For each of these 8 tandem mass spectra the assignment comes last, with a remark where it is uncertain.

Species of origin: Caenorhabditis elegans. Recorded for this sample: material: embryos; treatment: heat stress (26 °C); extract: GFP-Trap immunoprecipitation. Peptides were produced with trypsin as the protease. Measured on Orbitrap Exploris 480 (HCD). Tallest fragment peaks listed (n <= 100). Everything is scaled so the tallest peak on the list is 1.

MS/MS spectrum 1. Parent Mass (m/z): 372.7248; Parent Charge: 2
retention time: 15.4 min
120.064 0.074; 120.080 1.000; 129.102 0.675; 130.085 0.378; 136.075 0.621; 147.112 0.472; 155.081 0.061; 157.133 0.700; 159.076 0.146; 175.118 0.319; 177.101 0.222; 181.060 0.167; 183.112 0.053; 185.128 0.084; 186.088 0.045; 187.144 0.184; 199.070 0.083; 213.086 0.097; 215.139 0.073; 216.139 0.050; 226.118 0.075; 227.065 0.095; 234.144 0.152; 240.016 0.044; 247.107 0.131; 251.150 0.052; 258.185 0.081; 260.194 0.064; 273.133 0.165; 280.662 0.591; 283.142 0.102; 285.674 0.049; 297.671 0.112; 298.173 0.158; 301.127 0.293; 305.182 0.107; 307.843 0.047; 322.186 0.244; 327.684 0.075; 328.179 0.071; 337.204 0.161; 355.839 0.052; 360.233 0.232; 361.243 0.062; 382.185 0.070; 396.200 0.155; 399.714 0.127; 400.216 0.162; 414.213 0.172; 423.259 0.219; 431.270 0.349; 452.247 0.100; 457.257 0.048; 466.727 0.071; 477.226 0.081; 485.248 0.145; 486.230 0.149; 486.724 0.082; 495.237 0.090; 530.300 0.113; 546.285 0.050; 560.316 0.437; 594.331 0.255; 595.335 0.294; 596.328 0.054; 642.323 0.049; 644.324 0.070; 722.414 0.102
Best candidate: unknown

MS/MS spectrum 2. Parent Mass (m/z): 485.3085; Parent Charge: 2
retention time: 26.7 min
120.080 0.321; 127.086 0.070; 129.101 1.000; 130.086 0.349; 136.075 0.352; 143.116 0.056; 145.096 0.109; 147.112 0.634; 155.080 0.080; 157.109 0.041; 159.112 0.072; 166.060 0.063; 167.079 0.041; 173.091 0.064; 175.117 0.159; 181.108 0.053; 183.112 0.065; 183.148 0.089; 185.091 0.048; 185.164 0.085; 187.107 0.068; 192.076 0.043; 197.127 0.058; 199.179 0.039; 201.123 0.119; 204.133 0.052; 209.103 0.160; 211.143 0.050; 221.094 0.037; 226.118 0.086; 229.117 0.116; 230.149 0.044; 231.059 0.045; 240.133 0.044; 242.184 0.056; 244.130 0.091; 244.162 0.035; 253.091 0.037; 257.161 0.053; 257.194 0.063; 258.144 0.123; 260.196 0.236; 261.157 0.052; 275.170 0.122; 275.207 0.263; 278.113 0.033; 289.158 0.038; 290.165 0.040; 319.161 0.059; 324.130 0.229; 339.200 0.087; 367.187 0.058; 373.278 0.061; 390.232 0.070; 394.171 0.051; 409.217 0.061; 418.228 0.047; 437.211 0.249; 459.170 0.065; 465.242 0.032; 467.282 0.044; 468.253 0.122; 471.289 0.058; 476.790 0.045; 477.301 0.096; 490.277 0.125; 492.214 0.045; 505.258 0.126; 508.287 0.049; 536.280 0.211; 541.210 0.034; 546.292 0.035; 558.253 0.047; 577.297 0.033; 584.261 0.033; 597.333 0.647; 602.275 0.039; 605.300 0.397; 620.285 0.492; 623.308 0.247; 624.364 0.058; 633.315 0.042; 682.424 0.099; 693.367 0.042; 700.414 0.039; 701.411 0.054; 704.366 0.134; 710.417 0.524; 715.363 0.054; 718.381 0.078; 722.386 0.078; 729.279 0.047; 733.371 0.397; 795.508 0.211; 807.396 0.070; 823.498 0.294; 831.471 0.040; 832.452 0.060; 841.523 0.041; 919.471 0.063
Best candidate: RIPTEILK (toss-up)
Interpreted peaks: 129.101 -> y1-H2O; 130.086 -> y1-NH3; 147.112 -> y1; 242.184 -> y2-H2O; 260.196 -> y2; 290.165 -> b5-H2O++; 373.278 -> y3; 476.790 -> precursor-NH3++; 597.333 -> b5; 682.424 -> a6; 700.414 -> y6; 710.417 -> b6; 795.508 -> a7; 823.498 -> b7

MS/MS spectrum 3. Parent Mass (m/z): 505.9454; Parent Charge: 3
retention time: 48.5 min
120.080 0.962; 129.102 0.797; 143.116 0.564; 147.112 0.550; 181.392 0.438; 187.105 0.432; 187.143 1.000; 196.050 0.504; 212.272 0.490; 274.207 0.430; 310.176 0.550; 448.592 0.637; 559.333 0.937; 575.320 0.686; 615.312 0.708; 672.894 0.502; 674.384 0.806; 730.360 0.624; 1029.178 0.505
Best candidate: KIEFGVLNSFAYK (very likely)
Interpreted peaks: 120.080 -> Imm-F; 129.102 -> y1-H2O; 147.112 -> y1; 310.176 -> y2; 575.320 -> b5; 615.312 -> y5; 674.384 -> b6

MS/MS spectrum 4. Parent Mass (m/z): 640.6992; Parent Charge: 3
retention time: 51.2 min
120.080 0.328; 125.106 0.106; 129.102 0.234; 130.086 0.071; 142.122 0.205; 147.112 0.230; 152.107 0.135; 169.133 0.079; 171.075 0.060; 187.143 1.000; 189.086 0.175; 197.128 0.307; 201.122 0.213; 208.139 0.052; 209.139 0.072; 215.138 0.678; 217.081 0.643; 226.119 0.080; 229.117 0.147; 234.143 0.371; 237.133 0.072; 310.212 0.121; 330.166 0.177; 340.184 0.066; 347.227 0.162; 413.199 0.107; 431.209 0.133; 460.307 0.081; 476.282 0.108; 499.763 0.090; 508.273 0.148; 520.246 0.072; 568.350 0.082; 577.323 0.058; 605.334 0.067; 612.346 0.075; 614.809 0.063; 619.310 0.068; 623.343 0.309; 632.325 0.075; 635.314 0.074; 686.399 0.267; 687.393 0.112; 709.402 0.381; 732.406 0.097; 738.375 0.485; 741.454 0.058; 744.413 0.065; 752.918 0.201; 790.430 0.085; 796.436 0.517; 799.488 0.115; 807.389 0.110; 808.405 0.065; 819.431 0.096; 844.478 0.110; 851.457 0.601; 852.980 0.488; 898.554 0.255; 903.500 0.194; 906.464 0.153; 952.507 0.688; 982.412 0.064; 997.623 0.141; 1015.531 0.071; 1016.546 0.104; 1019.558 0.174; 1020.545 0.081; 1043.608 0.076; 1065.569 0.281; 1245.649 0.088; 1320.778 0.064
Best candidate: unknown

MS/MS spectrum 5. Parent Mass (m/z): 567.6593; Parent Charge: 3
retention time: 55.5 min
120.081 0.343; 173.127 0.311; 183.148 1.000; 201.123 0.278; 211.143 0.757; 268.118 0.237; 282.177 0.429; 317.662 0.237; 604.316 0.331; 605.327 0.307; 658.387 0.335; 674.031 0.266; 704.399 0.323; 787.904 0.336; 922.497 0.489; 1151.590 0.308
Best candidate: no reliable match

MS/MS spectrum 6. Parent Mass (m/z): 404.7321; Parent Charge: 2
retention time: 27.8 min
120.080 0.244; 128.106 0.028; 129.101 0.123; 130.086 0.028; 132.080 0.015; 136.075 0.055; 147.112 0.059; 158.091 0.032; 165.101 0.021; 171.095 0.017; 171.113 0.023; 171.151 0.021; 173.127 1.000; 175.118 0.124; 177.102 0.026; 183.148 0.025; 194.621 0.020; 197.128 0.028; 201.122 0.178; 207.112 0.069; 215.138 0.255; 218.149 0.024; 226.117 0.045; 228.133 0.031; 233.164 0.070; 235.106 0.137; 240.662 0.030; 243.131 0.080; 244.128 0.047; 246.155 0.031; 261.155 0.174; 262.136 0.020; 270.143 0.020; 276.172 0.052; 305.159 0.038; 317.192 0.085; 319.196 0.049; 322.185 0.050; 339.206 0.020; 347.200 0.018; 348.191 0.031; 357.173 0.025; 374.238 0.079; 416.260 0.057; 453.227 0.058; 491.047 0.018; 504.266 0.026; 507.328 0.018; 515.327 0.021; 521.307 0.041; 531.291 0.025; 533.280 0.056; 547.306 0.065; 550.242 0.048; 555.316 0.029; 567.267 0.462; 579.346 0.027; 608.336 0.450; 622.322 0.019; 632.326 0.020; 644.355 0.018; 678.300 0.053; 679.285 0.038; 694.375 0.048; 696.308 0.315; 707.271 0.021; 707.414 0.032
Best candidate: TVSFLNK (very likely)
Interpreted peaks: 120.080 -> Imm-F; 129.101 -> y1-H2O; 130.086 -> y1-NH3; 147.112 -> y1; 173.127 -> a2; 201.122 -> b2; 207.112 -> SF-CO internal; 228.133 -> LN internal; 235.106 -> SF internal; 244.128 -> y2-NH3; 261.155 -> y2; 270.143 -> b3-H2O; 348.191 -> SFL internal; 374.238 -> y3; 521.307 -> y4; 608.336 -> y5; 707.414 -> y6

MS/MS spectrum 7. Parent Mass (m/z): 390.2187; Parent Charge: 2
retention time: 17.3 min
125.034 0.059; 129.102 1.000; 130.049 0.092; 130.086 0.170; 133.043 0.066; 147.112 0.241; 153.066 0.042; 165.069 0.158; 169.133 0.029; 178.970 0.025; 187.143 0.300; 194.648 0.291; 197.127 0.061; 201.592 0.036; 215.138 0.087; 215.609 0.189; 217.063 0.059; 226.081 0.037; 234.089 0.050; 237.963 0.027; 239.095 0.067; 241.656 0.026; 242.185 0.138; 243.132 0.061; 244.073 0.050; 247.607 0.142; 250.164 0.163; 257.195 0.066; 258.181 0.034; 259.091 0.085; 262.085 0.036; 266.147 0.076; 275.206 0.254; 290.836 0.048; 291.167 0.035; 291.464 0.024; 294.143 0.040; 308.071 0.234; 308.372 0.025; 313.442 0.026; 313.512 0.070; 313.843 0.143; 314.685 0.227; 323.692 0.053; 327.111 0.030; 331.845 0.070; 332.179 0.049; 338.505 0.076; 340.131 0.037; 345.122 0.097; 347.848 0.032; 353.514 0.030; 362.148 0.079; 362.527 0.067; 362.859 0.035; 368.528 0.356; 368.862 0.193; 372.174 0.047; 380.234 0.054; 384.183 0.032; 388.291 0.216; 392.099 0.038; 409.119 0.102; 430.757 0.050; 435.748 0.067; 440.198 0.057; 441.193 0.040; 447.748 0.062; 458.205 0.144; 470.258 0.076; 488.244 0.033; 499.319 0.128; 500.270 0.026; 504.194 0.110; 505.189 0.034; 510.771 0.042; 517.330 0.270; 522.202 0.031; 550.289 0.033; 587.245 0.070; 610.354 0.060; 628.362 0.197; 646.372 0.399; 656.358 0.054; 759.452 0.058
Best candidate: no confident match

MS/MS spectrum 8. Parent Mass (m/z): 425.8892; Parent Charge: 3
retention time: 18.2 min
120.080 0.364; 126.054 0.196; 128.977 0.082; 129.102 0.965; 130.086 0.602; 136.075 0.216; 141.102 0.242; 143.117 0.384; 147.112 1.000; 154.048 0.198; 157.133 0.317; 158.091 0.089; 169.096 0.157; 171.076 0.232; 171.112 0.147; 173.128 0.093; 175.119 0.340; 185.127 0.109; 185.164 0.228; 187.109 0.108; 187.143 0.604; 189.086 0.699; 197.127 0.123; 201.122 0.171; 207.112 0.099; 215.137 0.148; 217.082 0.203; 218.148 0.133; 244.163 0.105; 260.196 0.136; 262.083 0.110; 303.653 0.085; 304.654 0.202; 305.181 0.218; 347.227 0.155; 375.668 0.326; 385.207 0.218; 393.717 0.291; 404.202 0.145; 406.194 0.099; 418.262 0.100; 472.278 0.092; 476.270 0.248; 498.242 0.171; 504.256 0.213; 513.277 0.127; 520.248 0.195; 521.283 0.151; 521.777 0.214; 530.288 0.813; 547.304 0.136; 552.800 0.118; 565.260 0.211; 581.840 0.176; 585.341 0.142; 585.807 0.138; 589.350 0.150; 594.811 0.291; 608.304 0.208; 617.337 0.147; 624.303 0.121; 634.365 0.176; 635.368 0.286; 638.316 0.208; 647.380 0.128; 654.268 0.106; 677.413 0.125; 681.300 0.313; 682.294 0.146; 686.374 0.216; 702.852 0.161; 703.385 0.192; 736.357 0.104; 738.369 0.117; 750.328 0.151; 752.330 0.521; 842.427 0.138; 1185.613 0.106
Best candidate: SEQRLDELSAK (near certain)
Interpreted peaks: 129.102 -> y1-H2O; 130.086 -> y1-NH3; 147.112 -> y1; 189.086 -> a2; 201.122 -> y2-NH3; 217.082 -> b2; 218.148 -> y2; 305.181 -> y3; 418.262 -> y4; 513.277 -> QRLD internal; 521.283 -> y9-H2O++; 521.777 -> y9-NH3++; 530.288 -> y9++; 547.304 -> y5; 585.807 -> y10-H2O++; 594.811 -> y10++